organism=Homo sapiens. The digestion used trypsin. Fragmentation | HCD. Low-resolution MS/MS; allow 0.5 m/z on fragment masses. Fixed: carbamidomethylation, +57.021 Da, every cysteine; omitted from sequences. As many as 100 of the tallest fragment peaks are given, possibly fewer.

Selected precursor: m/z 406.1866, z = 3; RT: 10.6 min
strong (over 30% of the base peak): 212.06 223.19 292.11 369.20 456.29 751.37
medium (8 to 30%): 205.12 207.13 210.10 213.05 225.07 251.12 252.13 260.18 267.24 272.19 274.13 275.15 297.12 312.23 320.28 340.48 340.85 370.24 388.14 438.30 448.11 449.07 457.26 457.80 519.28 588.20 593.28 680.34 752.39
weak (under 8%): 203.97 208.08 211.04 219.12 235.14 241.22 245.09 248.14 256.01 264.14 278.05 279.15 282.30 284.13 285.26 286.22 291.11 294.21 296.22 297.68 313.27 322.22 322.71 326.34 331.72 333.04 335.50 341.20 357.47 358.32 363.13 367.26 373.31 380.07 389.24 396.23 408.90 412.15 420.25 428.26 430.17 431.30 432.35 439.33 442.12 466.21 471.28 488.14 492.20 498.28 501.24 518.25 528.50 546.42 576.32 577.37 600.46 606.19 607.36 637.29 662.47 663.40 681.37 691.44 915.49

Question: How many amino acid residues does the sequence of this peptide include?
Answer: Peptide length = 11 residues.

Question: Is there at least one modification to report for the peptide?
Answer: No, there is none to report.

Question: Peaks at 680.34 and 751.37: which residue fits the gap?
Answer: The distance between the peaks is 71.03, which fits the residue mass of alanine (A), 71.04.

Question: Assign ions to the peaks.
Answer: 260.18 [b5-H2O^2], 275.15 [a3], 294.21 [y2-H2O], 297.12 [y5^2], 312.23 [y2], 340.85 [y6^2], 369.20 [y3], 370.24 [y3+i], 438.30 [y4-H2O or a4], 448.11 [b4-H2O], 456.29 [y4], 457.26 [y4+i], 457.80 [y8^2], 466.21 [b4], 501.24 [y9^2], 519.28 [b5-H2O], 593.28 [y5], 680.34 [y6], 681.37 [y6+i], 751.37 [y7], 752.39 [y7+i]

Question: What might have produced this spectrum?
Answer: {"QSSYASHSGHR": 0.99}